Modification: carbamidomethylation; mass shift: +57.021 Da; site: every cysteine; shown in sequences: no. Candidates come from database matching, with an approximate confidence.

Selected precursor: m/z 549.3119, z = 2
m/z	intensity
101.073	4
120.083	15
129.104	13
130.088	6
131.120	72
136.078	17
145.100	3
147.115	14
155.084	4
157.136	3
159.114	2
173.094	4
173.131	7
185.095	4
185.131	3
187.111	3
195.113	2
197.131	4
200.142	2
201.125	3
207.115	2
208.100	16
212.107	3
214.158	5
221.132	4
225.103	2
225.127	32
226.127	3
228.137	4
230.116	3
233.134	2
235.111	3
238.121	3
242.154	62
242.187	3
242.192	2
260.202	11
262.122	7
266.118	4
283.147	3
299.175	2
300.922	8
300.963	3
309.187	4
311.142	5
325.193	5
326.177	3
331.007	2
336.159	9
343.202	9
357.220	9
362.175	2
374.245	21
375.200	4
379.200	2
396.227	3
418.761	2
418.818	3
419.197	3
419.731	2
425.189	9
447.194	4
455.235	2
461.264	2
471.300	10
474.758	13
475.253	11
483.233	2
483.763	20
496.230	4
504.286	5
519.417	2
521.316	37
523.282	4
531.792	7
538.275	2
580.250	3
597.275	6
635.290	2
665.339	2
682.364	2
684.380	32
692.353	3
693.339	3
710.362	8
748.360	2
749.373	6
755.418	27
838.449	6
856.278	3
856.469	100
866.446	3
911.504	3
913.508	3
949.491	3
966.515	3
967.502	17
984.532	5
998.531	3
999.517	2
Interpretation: LQTAYFNLK
Posterior probability: 99%
PTMs: none; Theoretical neutral mass: 1096.5917 Da; Taxon: Brochothrix thermosphacta; Measured neutral mass: 1096.609 Da
Matched peaks:
y1: 147.115
y2: 260.202
y3: 374.245
y4: 521.316
y5: 684.380
y6: 755.418
y7: 856.469
y8: 984.532
b2: 242.154
b3: 343.202
y1-H2O: 129.104
y1-NH3: 130.088
y3-NH3: 357.220
y4-NH3: 504.286
y7-H2O++: 419.731
y8-H2O: 966.515
y8-NH3: 967.502
y8-H2O++: 483.763
b2-NH3: 225.127
b3-H2O: 325.193
b3-NH3: 326.177
b4-H2O: 396.227
a2: 214.158
internal TA-CO: 145.100
internal TA-H2O: 155.084
internal TA: 173.094
internal NL-CO: 200.142
internal AY-CO: 207.115
internal QT-H2O: 212.107
internal NL: 228.137
internal QT: 230.116
internal AY: 235.111
internal FN: 262.122
internal YF-CO: 283.147
internal YF: 311.142
internal TAY: 336.159
internal YFN: 425.189
internal TAYF: 483.233
internal AYFN: 496.230
internal YFNL: 538.275
immonium Q: 101.073
immonium F: 120.083
immonium Y: 136.078

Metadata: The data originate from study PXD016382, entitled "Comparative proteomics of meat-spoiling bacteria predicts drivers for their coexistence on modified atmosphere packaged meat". Recorded for this sample: material: bacterial cells; medium: meat simulation medium; time: exponential growth phase. The digesting enzyme was trypsin. Instrument and fragmentation method: Q Exactive HF-X, HCD.